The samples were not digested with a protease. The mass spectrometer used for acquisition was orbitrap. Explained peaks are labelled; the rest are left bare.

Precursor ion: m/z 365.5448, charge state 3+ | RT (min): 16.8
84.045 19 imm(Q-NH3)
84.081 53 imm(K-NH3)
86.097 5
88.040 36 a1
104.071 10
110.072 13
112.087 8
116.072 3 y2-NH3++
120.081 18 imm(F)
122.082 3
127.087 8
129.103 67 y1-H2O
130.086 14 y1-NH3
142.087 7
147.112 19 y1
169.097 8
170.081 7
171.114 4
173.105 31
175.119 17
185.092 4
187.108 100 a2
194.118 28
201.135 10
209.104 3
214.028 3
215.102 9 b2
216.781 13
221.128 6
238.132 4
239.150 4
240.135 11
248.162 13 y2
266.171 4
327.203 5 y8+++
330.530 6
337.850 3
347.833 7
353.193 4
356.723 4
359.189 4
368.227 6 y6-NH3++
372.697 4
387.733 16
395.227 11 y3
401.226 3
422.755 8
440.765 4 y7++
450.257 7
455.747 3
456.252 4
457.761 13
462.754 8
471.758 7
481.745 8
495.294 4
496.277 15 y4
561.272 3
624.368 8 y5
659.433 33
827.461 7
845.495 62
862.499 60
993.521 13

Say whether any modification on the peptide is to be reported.
No, there is none to report.

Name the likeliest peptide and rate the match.
DVQKKTFTK
Match probability: 0.99